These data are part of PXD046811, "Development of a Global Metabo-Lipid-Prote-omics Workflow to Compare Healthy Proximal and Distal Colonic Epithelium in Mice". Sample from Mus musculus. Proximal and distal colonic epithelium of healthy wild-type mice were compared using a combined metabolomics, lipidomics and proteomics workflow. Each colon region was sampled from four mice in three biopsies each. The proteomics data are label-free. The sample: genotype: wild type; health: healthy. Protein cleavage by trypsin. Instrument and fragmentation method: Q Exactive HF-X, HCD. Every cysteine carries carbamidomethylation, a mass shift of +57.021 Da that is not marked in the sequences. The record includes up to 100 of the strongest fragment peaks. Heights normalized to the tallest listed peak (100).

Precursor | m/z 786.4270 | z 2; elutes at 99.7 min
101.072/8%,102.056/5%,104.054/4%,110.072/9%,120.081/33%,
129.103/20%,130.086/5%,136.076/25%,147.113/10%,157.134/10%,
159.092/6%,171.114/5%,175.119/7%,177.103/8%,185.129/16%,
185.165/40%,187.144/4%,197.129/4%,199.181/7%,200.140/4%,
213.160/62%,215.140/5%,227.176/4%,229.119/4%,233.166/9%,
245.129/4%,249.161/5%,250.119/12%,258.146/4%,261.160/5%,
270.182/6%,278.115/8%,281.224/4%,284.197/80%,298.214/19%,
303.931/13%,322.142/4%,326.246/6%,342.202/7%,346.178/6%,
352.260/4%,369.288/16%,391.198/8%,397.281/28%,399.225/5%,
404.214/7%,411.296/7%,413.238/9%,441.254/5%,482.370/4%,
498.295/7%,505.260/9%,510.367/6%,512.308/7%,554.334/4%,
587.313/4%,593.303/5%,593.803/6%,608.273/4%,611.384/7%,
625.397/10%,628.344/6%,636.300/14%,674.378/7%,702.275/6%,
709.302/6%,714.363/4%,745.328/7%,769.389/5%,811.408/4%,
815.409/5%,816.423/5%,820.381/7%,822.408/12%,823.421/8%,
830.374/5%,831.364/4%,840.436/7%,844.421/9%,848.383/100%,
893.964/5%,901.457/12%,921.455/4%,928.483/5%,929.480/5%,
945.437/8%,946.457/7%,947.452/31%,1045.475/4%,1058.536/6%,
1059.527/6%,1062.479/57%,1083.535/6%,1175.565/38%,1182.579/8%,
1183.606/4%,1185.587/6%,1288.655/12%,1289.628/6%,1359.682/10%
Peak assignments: imm Q = 101.072; imm E = 102.056; imm M = 104.054; y1-H2O = 129.103; y1-NH3 = 130.086; y1 = 147.113; int. LA-CO = 157.134; int. LA = 185.129; a2 = 185.165; int. VP = 197.129; int. LL-CO = 199.181; b2 = 213.160; int. LL = 227.176; int. LD = 229.119; y2-H2O = 258.146; b3 = 284.197; int. LAL = 298.214; int. LLD = 342.202; a4 = 369.288; b4 = 397.281; y3 = 404.214; int. LALL = 411.296; int. ALLD = 413.238; a5 = 482.370; y4 = 505.260; b5 = 510.367; b6 = 625.397; y5 = 636.300; int. PDMTQE = 702.275; y7-H2O = 830.374; y7-NH3 = 831.364; y7 = 848.383; y8 = 947.452; y9 = 1062.479; y10 = 1175.565; y11 = 1288.655; y12 = 1359.682
Peptide matches: {"VLALLDVPDMTQEK": "90%"}
PTMs: none
Formula: C69H118N16O23S
Explained intensity: 61%
Cleavages seen: 10 of 13
Source protein: Golgi-resident adenosine 3',5'-bisphosphate 3'-phosphatase (Bpnt2, Q80V26)
Location: 271-284
Stretches of unproven order: V1-L2, P8-D9, Q12-E13
Apparently also in the isolation window: NYIVEDGDIIFFK, charge 2, m/z 786.91; its peaks: b2 = 278.115; b3 = 391.198; y3 = 441.254; y4 = 554.334; y9 = 1083.535